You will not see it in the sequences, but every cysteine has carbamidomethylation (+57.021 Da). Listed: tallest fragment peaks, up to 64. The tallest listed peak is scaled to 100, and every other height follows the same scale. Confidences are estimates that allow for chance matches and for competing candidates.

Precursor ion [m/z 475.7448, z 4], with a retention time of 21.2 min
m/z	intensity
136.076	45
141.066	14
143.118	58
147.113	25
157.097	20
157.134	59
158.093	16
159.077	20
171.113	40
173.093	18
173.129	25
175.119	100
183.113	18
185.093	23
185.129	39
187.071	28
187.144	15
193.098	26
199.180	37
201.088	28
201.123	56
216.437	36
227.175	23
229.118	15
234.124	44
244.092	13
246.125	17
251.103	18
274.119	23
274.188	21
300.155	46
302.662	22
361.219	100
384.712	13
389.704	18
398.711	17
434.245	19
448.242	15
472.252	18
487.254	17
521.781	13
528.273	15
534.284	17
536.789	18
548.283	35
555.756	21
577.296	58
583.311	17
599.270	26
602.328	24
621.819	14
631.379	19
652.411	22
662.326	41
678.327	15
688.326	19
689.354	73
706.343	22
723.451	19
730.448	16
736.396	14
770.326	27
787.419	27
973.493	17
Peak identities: 175.12 [y1 +R]; 274.19 [y2 +V]; 361.22 [y3 +S]; 577.30 [y5 +TD]; 706.34 [y6 +E]; 185.13 [b2 +LA]; 300.16 [b3 +D]; 548.28 [b10²⁺]; 158.09 [y1-NH3]; 688.33 [y6-H2O]; 157.13 [a2]
First choice: LADPGKQHTFVETDSVR
Certainty: very high
Also possible: none in contention
Chemical formula: C82H130N24O28
Calculated monoisotopic mass: 1898.9486 Da
Intensity explained: 29%
Cleavages seen: 8 of 16
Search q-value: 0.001
Source protein: Coatomer subunit delta (EmuJ_000345100, A0A068XZU5)
Residues: 65-81
Observed mass: 1898.950 Da
Residues the ladder does not order: L1-A2, P4-F10, T13-D14

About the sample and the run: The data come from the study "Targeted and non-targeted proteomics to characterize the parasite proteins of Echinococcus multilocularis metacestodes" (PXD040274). The sample under study is from Echinococcus multilocularis. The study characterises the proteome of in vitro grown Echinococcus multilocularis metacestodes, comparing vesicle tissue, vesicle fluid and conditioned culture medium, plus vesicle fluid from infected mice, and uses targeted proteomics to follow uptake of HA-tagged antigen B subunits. Sample conditions: material: metacestode vesicle tissue; method: nanoLC C18, Q Exactive, data-dependent label-free. The proteins had been digested by trypsin. Acquired with HCD fragmentation.